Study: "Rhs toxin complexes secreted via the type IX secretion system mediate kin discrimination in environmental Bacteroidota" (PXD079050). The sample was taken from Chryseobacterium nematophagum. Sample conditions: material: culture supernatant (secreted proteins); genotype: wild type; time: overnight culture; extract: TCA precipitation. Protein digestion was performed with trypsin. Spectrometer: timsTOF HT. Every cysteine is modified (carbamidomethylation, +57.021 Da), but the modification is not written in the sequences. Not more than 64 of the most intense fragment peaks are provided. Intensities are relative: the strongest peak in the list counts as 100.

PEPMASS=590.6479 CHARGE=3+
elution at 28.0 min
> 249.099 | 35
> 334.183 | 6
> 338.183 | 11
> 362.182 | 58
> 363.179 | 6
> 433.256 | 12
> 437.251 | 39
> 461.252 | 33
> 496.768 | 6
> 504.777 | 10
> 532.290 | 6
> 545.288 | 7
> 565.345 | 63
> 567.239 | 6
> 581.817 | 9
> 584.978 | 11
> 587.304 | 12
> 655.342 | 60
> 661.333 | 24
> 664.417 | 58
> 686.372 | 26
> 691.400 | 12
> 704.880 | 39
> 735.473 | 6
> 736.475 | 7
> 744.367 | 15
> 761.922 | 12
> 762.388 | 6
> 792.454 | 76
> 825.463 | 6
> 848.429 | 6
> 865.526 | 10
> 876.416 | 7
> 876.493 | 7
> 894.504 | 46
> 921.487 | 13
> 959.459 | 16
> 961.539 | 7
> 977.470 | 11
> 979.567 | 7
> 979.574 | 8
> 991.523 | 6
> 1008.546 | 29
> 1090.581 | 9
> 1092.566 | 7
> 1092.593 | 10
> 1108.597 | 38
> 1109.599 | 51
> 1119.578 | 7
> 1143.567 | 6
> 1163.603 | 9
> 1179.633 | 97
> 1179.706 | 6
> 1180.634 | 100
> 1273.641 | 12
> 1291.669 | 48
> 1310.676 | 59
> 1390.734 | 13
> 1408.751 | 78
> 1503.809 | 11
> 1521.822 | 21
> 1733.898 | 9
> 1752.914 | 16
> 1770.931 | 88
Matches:
1. KELTDVYETTTDKVK: 0.90
Elemental formula: C77H128N18O29
Explained intensity: 11%
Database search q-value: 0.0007
Source protein: Gliding motility protein GldN (gldN, A0A3M7LAE5)
Precursor neutral mass: 1768.922 Da
Residues the ladder does not order: K1-D5, T10-K15
Explained peaks: 792.454 y7 | 461.252 y8++ | 686.372 b6 | 921.487 y8 | 691.400 y6 | 587.304 b5